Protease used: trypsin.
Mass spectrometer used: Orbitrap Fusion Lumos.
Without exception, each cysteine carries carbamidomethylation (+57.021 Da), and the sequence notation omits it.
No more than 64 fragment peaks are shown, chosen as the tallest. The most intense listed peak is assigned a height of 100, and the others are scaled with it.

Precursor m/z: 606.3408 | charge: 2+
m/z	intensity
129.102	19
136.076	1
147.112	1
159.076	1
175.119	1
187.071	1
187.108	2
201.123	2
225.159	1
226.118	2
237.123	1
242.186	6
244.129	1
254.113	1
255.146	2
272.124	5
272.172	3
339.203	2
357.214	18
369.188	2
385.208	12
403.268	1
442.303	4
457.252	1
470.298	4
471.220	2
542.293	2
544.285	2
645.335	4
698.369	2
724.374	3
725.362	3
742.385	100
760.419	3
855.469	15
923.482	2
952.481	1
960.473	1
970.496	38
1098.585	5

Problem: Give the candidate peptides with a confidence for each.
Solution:
- LKDIPTSANPR | 99%

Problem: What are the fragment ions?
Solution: 175.119 (y1); 272.172 (y2); 457.252 (y4); 544.285 (y5); 645.335 (y6); 742.385 (y7); 855.469 (y8); 970.496 (y9); 1098.585 (y10); 242.186 (b2); 357.214 (b3); 470.298 (b4); 255.146 (y2-NH3); 369.188 (y3-NH3); 724.374 (y7-H2O); 725.362 (y7-NH3); 952.481 (y9-H2O); 225.159 (b2-NH3); 339.203 (b3-H2O); 923.482 (b9-NH3); 442.303 (a4); 159.076 (internal SA); 244.129 (internal KD); 471.220 (internal PTSAN)

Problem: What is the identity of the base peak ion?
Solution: At m/z 742.385: y7, corresponding to the last 7 residues (PTSANPR), charge 1+.

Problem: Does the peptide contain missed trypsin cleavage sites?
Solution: n = 1; after K2.

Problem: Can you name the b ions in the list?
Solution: b2, b3 and b4.

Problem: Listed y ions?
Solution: y1, y2, y4, y5, y6, y7, y8, y9 and y10.